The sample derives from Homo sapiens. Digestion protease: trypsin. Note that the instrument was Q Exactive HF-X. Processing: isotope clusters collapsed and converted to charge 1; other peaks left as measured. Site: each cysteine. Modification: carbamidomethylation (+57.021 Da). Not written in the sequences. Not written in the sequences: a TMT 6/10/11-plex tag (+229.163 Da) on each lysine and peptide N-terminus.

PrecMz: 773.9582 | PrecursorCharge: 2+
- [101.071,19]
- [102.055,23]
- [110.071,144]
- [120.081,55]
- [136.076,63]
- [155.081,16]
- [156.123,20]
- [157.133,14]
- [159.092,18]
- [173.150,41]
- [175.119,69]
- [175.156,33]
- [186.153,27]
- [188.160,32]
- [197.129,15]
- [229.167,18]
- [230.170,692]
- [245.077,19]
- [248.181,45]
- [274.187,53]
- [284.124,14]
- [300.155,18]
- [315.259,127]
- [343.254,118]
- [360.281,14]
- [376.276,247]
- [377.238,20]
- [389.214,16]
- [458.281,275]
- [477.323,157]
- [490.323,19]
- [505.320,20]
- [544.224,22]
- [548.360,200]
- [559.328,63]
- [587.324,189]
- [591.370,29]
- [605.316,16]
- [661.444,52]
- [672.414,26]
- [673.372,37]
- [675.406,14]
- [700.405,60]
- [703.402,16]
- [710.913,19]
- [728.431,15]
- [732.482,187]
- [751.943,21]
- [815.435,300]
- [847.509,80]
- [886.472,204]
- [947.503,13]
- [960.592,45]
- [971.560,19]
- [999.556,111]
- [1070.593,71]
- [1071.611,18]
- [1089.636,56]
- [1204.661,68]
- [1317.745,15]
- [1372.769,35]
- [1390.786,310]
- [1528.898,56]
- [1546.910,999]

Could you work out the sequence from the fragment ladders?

Precursor (2+) at m/z 773.9582: neutral mass 1545.902 Da.

y ladder as read from the C-terminus, with water plus a proton (19.018) as the base:
y1 376.276: +357.258 = K(+229.16)
y2 477.323: +101.047 = T
y3 548.360: +71.037 = A
y4 661.444: +113.084 = L/I
y5 732.482: +71.038 = A
y6 847.509: +115.027 = D
y7 960.592: +113.083 = L/I
y8 1089.636: +129.044 = E
y9 1204.661: +115.025 = D
From the last y ion to the intact peptide (MH+): 342.25 = L/I with the terminal +229.16

Stepping through the b ions from the N-terminus, beginning from a proton (1.007):
b1 343.254: +342.247 = L/I with the terminal +229.16
b2 458.281: +115.027 = D
b3 587.324: +129.043 = E
b4 700.405: +113.081 = L/I
b5 815.435: +115.030 = D
b6 886.472: +71.037 = A
b7 999.556: +113.084 = L/I
b8 1070.593: +71.037 = A
MH+ minus water minus the last b ion: 458.31 = a gap that could be K(+229.16) + T

Peptide match IDEIDAIATK; calc. mass 1545.902 Da. These steps cannot tell L from I.

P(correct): 0.99
What each peak is: 102.06 is immonium E, 230.17 is cleaved tag, 245.08 is int(DE), 300.16 is int(IDA), 315.26 is a(1), 343.25 is b(1), 376.28 is y(1), 458.28 is b(2), 477.32 is y(2), 548.36 is y(3), 559.33 is a(3), 587.32 is b(3), 661.44 is y(4), 672.41 is a(4), 700.41 is b(4), 732.48 is y(5), 815.44 is b(5), 847.51 is y(6), 886.47 is b(6), 960.59 is y(7), 971.56 is a(7), 999.56 is b(7), 1070.59 is b(8), 1089.64 is y(8), 1204.66 is y(9), 1546.91 is precursor